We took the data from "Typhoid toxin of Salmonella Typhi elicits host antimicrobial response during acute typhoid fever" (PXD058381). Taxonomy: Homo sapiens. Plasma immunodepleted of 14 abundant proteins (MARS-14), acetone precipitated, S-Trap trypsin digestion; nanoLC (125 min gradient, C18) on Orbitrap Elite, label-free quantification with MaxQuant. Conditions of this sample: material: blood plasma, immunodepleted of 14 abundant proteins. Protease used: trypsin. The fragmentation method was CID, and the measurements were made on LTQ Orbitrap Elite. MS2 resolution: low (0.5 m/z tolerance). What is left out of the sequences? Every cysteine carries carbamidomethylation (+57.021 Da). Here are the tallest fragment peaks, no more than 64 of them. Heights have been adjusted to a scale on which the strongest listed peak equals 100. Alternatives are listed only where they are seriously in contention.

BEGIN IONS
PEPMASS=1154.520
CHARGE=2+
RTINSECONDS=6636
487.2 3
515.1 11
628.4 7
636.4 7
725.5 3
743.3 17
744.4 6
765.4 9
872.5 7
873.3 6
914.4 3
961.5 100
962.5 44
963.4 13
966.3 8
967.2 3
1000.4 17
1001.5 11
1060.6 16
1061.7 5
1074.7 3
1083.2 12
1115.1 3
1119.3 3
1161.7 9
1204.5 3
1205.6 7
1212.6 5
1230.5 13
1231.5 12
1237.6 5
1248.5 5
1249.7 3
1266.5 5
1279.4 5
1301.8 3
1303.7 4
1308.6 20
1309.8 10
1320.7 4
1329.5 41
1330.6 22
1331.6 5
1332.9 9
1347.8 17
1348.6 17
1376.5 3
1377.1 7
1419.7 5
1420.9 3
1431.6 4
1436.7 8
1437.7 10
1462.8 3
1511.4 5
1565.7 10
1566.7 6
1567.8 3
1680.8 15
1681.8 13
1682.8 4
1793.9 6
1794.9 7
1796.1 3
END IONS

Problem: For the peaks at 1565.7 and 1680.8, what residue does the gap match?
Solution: The peaks are 115.1 apart, matching aspartate (D) with residue mass 115.0.

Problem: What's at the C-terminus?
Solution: R = arginine.

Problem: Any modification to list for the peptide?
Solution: Yes, this peptide carries formylation on the N-terminus.

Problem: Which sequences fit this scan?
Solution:
#1 [Formyl]-DSFHLDEQFTVPVEMMQAR (confidence 85%)

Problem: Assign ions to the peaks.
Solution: y5 at 636.4, y6 at 765.4, y8 at 961.5, y9 at 1060.6, y10 at 1161.7, y11 at 1308.6, y12 at 1436.7, y13 at 1565.7, y14 at 1680.8, y15 at 1793.9, y16++ at 966.3, y18++ at 1083.2, b4 at 515.1, b5 at 628.4, b6 at 743.3, b7 at 872.5, b8 at 1000.4, b10 at 1248.5, b11 at 1347.8, y12-NH3 at 1419.7, b10-H2O at 1230.5, b11-H2O at 1329.5, b6 13C at 744.4, y8 13C at 962.5, b8 13C at 1001.5, y9 13C at 1061.7, b10-H2O 13C at 1231.5, y11 13C at 1309.8, b11 13C at 1348.6, y13 13C at 1566.7, y14 13C at 1681.8, y15 13C at 1794.9

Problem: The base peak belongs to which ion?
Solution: The identity of the m/z 961.5 peak is y8: the last 8 residues (PVEMMQAR), charge 1+.

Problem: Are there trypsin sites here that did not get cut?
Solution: Zero.

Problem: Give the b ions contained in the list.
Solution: b4, b5, b6, b7, b8, b10 and b11.

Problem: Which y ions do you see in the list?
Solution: y5, y6, y8, y9, y10, y11, y12, y13, y14, y15, y16 and y18.